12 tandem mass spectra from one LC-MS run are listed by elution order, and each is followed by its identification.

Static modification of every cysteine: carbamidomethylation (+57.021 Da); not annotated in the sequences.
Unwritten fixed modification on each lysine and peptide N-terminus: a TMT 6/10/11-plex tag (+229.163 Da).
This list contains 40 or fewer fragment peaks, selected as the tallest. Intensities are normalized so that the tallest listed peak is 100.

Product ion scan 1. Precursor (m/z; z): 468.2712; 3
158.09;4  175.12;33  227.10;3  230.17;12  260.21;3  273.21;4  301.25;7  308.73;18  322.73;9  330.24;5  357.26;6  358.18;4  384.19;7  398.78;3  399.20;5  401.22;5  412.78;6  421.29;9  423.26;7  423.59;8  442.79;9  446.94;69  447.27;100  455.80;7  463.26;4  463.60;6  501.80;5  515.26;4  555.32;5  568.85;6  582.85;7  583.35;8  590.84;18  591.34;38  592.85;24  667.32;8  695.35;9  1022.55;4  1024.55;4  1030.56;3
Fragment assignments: y_1-NH3 (158.09), y_1 (175.12), whole tag (230.17), b_2^2+ (322.73), y_3-NH3 (384.19), y_3 (401.22), precursor-CH4SO^3+ (446.94), precursor-CH4SO^3+ isotope (447.27), b_5^2+ (501.80), y_4 (515.26), y_6-CH4SO (695.35)
Proposed peptide: GKPM(+15.99)NPER [fairly confident, 90%]

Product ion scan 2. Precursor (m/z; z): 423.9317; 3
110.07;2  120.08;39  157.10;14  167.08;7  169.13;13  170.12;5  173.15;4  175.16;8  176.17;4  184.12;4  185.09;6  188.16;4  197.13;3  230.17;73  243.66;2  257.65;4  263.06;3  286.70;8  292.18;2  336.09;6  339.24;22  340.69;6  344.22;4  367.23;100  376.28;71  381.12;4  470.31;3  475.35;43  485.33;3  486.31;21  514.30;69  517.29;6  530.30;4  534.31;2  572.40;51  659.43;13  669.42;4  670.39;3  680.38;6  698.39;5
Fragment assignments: H immonium (110.07), F immonium (120.08), int PS-CO (157.10), int PS-H2O (167.08), int PV-CO (169.13), b_1^2+ (184.12), int PS (185.09), int PV (197.13), whole tag (230.17), b_2^2+ (257.65), y_3^2+ (286.70), a_1 (339.24), b_4-H2O^2+ (340.69), b_1 (367.23), y_1 (376.28), y_2 (475.35), a_2 (486.31), b_2 (514.30), y_3 (572.40), y_4 (659.43), a_4 (670.39), b_4-H2O (680.38), b_4 (698.39)
Proposed peptide: HFPSPVK [confident, 99%]

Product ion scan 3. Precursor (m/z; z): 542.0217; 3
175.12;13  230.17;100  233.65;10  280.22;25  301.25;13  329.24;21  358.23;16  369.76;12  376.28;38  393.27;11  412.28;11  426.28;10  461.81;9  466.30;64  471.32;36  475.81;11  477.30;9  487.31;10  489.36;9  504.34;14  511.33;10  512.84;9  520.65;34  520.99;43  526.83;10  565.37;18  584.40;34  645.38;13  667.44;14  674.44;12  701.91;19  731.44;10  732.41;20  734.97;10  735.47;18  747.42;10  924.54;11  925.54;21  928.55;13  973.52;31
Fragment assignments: whole tag (230.17), y_1 (376.28), b_3^2+ (426.28), b_4^2+ (475.81), y_3-NH3 (487.31), y_3 (504.34), b_5^2+ (511.33), y_5 (674.44)
Proposed peptide: TKYVAVAGK [fairly confident, 90%]

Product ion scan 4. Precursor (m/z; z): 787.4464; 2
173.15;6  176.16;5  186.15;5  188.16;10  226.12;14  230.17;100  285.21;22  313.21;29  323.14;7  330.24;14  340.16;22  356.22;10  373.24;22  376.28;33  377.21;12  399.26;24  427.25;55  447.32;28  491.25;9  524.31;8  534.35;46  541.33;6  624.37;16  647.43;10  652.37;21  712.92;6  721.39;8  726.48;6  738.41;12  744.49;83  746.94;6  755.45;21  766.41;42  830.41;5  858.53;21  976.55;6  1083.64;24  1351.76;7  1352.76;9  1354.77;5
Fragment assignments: whole tag (230.17), int NPQ (340.16), y_1 (376.28), b_1 (377.21), b_2-CH4SO (427.25), y_2 (447.32), b_2 (491.25), b_3-CH4SO (524.31), y_3 (534.35), y_4 (647.43), b_4-CH4SO (652.37), y_5-H2O (726.48), y_5 (744.49), precursor-CH4SO^2+ (755.45), b_5-CH4SO (766.41), b_5 (830.41), y_6 (858.53), b_7-CH4SO (976.55), y_8 (1083.64)
Proposed peptide: M(+15.99)NPQNPLSAK [confident, 99%]

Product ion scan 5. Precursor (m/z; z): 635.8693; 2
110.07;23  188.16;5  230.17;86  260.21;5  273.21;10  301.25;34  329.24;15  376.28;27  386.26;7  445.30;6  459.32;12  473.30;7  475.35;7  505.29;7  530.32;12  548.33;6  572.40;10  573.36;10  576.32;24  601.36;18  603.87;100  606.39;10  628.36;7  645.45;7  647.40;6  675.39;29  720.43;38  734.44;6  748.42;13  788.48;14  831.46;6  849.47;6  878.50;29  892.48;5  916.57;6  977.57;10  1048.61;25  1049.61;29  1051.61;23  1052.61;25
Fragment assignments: whole tag (230.17), a_1 (301.25), b_1 (329.24), y_1 (376.28), b_2 (386.26), a_3 (445.30), y_2-CH4SO (459.32), b_3 (473.30), b_4 (530.32), a_5 (573.36), b_5 (601.36), precursor-CH4SO^2+ (603.87), y_3-CH4SO (606.39), a_6 (720.43), y_5-CH4SO (734.44), b_6 (748.42), b_7-CH4SO (831.46), y_7-CH4SO (878.50)
Proposed peptide: VGSGAFM(+15.99)K [confident, 99%]

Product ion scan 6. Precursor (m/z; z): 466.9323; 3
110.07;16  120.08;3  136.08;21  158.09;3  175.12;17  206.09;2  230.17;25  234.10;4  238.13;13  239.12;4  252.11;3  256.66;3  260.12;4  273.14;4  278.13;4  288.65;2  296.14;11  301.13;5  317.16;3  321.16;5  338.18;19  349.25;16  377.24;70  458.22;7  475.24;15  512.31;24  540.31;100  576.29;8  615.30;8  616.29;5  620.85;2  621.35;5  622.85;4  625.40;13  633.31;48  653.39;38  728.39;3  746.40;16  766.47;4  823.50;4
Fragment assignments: H immonium (110.07), F immonium (120.08), Y immonium (136.08), y_1-NH3 (158.09), y_1 (175.12), whole tag (230.17), y_3^2+ (238.13), int TH (239.12), int HY-CO (273.14), int GTH-H2O (278.13), y_4^2+ (288.65), int GTH (296.14), int HY (301.13), y_5^2+ (317.16), y_2-NH3 (321.16), y_2 (338.18), a_1 (349.25), b_1 (377.24), y_3-NH3 (458.22), y_3 (475.24), a_2 (512.31), b_2 (540.31), y_4 (576.29), y_5-H2O (615.30), y_5-NH3 (616.29), a_3 (625.40), y_5 (633.31), b_3 (653.39), y_6-H2O (728.39), y_6 (746.40), b_4 (766.47), b_5 (823.50)
Proposed peptide: FYLLGTHYR [confident, 99%]

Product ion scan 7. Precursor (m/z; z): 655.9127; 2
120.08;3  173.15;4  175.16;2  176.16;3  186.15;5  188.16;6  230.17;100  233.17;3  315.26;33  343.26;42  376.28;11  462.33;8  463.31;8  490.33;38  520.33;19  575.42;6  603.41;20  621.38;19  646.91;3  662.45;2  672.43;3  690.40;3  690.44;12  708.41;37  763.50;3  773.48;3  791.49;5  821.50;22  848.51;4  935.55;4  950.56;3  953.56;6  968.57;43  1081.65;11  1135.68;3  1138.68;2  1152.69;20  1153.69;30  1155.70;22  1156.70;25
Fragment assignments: F immonium (120.08), whole tag (230.17), a_1 (315.26), b_1 (343.26), y_1 (376.28), a_2 (462.33), y_2 (463.31), b_2 (490.33), y_3 (520.33), a_3 (575.42), b_3 (603.41), y_4 (621.38), precursor-H2O^2+ (646.91), a_4 (662.45), b_4-H2O (672.43), y_5-H2O (690.40), b_4 (690.44), y_5 (708.41), a_5 (763.50), b_5-H2O (773.48), b_5 (791.49), y_6 (821.50), b_6 (848.51), b_7 (935.55), y_7-H2O (950.56), y_7 (968.57)
Proposed peptide: IFLSTGSK [confident, 99%]

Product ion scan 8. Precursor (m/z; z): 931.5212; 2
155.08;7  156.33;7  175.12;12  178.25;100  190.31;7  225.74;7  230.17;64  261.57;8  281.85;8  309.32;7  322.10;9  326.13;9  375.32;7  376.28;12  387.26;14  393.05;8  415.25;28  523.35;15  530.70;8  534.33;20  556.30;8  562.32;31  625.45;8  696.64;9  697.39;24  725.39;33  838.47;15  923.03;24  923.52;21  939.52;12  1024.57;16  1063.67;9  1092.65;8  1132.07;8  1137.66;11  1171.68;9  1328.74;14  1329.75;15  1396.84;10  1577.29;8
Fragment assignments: whole tag (230.17), y_1 (376.28), a_2 (387.26), b_2 (415.25), y_2 (523.35), a_3 (534.33), b_3 (562.32), a_4 (697.39), b_4 (725.39), b_5 (838.47), y_6 (923.52), b_6 (939.52), y_7 (1024.57), y_8 (1137.66)
Proposed peptide: GQFYLTGSQQFK [confident, 99%]

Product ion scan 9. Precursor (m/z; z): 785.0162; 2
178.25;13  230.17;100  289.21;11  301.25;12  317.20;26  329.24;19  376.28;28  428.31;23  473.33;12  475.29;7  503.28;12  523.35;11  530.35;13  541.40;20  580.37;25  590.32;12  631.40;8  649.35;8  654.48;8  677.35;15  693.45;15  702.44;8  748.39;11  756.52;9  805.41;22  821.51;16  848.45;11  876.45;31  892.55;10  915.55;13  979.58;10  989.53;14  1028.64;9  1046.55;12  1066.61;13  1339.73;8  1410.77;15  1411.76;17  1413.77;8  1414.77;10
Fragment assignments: whole tag (230.17), a_1 (301.25), b_1 (329.24), y_1 (376.28), b_2 (428.31), y_2 (473.33), y_3 (530.35), b_3 (541.40), y_4 (631.40), b_4 (654.48), y_5 (702.44), y_8 (915.55), y_9 (1028.64)
Proposed peptide: VVIIGGVATGPK [confident, 99%]

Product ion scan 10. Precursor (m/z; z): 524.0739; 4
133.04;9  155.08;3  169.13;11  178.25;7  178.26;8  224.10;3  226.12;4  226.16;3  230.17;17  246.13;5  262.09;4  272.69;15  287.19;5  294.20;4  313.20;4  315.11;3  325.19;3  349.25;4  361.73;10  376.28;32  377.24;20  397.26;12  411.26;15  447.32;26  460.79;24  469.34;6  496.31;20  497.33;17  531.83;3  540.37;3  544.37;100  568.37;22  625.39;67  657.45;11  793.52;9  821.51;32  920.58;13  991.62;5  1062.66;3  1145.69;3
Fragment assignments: C(cam) immonium (133.04), int GP (155.08), int AGP (226.12), whole tag (230.17), int TC (262.09), y_3^2+ (272.69), b_1 (287.19), int AGPV (325.19), y_1 (376.28), y_2 (447.32), a_3 (469.34), b_3 (497.33), a_4 (540.37), y_3 (544.37), b_4 (568.37), b_5 (625.39), y_4 (657.45), a_7 (793.52), b_7 (821.51), b_8 (920.58), b_9 (991.62), b_10 (1062.66), b_11-H2O (1145.69)
Proposed peptide: GPLAGPVVAATCILPAK [confident, 99%]

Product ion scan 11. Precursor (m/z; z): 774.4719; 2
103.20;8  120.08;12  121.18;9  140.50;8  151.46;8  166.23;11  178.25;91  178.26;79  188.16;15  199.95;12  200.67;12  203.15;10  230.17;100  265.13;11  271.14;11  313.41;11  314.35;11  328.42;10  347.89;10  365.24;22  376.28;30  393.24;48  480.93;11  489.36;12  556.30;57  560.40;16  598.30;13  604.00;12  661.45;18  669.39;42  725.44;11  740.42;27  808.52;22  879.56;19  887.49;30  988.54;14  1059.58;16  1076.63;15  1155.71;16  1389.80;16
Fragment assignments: F immonium (120.08), whole tag (230.17), a_1 (365.24), y_1 (376.28), b_1 (393.24), y_2 (489.36), b_2 (556.30), y_3 (560.40), y_4 (661.45), b_3 (669.39), b_4 (740.42), y_5 (808.52), y_6 (879.56), b_5 (887.49), b_6 (988.54), b_7 (1059.58), y_8 (1155.71)
Proposed peptide: YYLAFTALK [confident, 99%]

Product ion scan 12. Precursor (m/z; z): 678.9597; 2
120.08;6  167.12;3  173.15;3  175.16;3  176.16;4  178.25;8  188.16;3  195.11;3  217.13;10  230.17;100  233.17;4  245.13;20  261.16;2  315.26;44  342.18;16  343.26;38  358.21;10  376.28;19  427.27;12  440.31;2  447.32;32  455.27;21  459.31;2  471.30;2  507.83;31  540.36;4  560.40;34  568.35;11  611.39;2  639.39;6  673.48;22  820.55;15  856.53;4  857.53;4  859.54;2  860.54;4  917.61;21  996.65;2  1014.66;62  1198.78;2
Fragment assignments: F immonium (120.08), int PP-CO (167.12), int PP (195.11), int PF-CO (217.13), whole tag (230.17), int FI-CO (233.17), int PF (245.13), int FI (261.16), a_1 (315.26), int PPF (342.18), b_1 (343.26), int PFI (358.21), y_1 (376.28), b_2 (440.31), y_2 (447.32), int PPFI (455.27), y_6^2+ (459.31), int PFII (471.30), y_7^2+ (507.83), y_3 (560.40), int PPFII (568.35), int PPFIIA (639.39), y_4 (673.48), y_5 (820.55), y_6 (917.61), y_7 (1014.66)
Proposed peptide: IPPFIIAK [confident, 99%]

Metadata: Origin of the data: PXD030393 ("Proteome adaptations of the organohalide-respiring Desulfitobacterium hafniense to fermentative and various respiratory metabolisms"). The sample under study is from Desulfitobacterium hafniense DCB-2. Experimental condition: strain: DCB-2; material: cells; extract: OFF-Gel peptide fraction; fraction: 12. Enzyme: trypsin. Acquired on Orbitrap Fusion Lumos with HCD.